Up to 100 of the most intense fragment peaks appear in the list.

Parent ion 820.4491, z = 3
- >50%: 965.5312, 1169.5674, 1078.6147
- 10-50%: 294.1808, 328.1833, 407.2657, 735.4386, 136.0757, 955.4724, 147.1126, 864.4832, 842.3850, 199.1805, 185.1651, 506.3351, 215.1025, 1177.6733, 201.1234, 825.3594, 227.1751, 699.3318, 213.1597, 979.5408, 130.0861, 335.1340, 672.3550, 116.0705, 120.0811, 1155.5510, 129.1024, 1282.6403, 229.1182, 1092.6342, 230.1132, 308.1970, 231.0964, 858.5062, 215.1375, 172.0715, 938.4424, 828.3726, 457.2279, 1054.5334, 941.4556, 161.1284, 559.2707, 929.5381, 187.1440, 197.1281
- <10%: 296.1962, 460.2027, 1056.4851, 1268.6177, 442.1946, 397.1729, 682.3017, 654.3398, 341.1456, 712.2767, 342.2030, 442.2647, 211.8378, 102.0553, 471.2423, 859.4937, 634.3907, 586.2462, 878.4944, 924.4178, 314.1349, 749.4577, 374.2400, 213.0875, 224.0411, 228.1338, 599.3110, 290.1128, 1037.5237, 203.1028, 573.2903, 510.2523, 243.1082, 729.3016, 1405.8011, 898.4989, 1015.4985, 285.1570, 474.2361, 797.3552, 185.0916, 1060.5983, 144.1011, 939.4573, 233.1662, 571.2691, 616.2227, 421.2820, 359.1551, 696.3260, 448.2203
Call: ILDDNQE(+14.02)LVDIVITETQVLFK
Confidence in the match: 0.90
Modified residues: methylation on E7; Bonds covered: 19 of 20; Protein: Beta sliding clamp (dnaN, P05649); Position in protein: 214-234; Precursor neutral mass: 2458.325 Da
What each peak is:
102.0553  immonium E
120.0811  immonium F
129.1024  y1-H2O
130.0861  y1-NH3
147.1126  y1
185.1651  int LV-CO
187.1440  int IT-CO
197.1281  int IT-H2O
199.1805  a2
201.1234  int LD-CO
203.1028  int TE-CO
213.0875  int TE-H2O
213.1597  int LV
215.1025  int VD
215.1375  int IT
227.1751  b2
228.1338  int QV
229.1182  int LD
230.1132  int TQ
231.0964  int TE
243.1082  int NQ
294.1808  y2
328.1833  int LVD
341.1456  int ETQ-H2O
342.2030  b3
359.1551  int ETQ
407.2657  y3
442.2647  int TQVL
457.2279  b4
460.2027  int TETQ
471.2423  int E(+14.02)LVD
506.3351  y4
571.2691  b5
634.3907  y5
682.3017  b6-NH3
699.3318  b6
735.4386  y6
825.3594  b7-NH3
842.3850  b7
864.4832  y7
938.4424  b8-NH3
955.4724  b8
965.5312  y8
1037.5237  b9-NH3
1054.5334  b9
1060.5983  y9-H2O
1078.6147  y9
1169.5674  b10
1177.6733  y10
1282.6403  b11
1405.8011  y12

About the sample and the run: Taxonomy: Bacillus subtilis subsp. subtilis str. 168. Digestion of the proteins employed trypsin. Measurements were performed with Q Exactive as the instrument.